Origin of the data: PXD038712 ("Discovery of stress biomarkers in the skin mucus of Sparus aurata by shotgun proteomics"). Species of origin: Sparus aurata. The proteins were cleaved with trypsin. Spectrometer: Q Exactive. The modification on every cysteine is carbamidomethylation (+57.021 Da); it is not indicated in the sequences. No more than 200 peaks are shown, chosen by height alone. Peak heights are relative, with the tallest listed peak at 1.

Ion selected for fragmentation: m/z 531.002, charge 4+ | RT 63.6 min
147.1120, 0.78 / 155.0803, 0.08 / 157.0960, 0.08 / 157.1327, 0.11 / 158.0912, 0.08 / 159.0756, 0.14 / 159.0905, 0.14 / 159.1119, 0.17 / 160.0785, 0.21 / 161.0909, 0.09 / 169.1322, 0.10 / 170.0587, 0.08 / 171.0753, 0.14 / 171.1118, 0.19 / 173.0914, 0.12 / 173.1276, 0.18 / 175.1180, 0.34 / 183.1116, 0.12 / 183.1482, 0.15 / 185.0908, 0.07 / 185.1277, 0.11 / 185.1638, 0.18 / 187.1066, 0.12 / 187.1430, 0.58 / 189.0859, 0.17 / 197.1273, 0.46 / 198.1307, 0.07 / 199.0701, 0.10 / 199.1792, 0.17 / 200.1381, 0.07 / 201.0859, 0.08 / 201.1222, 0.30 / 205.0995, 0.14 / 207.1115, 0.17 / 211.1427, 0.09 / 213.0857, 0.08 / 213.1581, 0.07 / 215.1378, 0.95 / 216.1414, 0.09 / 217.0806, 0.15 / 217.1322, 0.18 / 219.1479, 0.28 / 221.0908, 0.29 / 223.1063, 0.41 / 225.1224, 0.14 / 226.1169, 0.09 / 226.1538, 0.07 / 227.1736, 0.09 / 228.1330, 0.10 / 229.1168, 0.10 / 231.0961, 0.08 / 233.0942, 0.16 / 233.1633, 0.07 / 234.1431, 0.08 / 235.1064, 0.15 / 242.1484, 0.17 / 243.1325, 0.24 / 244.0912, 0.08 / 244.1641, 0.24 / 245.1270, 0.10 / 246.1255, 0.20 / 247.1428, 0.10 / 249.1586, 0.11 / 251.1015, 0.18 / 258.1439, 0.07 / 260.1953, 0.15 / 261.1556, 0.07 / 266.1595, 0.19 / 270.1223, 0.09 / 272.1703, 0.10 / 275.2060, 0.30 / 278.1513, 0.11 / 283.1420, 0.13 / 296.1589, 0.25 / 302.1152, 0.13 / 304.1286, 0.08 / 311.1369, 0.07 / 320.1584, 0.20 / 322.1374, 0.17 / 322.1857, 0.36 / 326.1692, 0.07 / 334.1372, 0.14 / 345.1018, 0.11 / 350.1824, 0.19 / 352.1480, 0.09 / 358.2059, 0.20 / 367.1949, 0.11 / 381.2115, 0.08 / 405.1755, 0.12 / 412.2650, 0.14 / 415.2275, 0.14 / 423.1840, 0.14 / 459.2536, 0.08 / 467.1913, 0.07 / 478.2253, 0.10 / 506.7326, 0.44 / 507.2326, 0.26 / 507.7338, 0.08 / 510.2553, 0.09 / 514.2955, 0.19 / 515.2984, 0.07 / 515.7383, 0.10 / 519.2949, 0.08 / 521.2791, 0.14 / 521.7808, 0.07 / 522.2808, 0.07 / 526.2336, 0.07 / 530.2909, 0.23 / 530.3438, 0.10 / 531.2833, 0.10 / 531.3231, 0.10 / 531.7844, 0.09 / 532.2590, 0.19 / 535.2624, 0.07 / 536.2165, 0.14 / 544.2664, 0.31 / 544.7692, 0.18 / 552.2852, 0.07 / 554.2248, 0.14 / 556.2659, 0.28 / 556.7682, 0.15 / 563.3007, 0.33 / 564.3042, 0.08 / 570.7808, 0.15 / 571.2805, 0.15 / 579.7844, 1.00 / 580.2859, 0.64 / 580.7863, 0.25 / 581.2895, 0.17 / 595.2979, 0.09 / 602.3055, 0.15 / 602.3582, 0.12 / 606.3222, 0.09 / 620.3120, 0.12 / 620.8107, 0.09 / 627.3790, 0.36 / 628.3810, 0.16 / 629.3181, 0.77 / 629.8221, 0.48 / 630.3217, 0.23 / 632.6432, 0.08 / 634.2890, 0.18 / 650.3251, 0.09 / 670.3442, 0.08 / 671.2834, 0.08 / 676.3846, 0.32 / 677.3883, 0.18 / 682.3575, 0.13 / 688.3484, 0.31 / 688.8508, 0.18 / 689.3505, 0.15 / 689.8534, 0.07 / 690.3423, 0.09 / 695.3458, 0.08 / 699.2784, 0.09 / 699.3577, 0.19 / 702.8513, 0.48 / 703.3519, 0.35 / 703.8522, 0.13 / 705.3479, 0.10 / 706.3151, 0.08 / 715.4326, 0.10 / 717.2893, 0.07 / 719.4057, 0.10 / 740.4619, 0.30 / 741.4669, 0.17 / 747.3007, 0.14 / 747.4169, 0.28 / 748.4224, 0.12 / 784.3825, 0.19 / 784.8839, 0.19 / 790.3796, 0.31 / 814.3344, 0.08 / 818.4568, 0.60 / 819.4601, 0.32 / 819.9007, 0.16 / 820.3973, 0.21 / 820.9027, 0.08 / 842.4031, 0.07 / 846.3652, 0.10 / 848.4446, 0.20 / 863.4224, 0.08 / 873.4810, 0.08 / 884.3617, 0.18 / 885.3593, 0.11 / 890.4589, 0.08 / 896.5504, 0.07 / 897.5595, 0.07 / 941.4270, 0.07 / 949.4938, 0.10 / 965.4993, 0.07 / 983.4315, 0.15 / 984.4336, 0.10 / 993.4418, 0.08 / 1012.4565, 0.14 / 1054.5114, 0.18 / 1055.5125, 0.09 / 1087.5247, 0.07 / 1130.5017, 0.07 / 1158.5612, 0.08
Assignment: MTSYAYFVATCREEHKK
Conf.: very strong
Cleavages seen: 11 of 16; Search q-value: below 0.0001; Source protein: High mobility group protein B2 (HMGB2, A0A671UQI4); Measured neutral mass: 2119.979 Da; Order not shown by the fragments: M1-T2, S3-Y4, T10-R12
Identified fragments: y1 = 147.1120 | a2 = 205.0995 | b2 = 233.0942 | y2 = 275.2060 | b3-H2O = 302.1152 | SYA-H2O internal = 304.1286 | SYA internal = 322.1374 | TSY-H2O internal = 334.1372 | TSY internal = 352.1480 | y3 = 412.2650 | TSYA internal = 423.1840 | a5 = 526.2336 | y8-H2O^2+ = 535.2624 | b5-H2O = 536.2165 | y8^2+ = 544.2664 | y8^2+ M+1 = 544.7692 | b5 = 554.2248 | y9-H2O^2+ = 570.7808 | y9-H2O^2+ M+1 = 571.2805 | y9^2+ = 579.7844 | y9^2+ M+1 = 580.2859 | y9^2+ M+2 = 580.7863 | y9^2+ M+3 = 581.2895 | y10-H2O^2+ = 620.3120 | y10-H2O^2+ M+1 = 620.8107 | y10^2+ = 629.3181 | y10^2+ M+1 = 629.8221 | y10^2+ M+2 = 630.3217 | y5 = 670.3442 | b6-H2O = 699.2784 | y11^2+ = 702.8513 | y11^2+ M+1 = 703.3519 | y11^2+ M+2 = 703.8522 | b6 = 717.2893 | y12^2+ = 784.3825 | y12^2+ M+1 = 784.8839 | y13^2+ = 819.9007 | y13^2+ M+1 = 820.3973 | y13^2+ M+2 = 820.9027 | b14-H2O^2+ = 846.3652 | y8 = 1087.5247 | y9 = 1158.5612
Probable second peptide in the scan: EIAALSDTIK, 2+, precursor 530.80. Ions: b2 = 243.1325 | y2 = 260.1953 | y5 = 563.3007 | y6 = 676.3846 | y7 = 747.4169 | y8 = 818.4568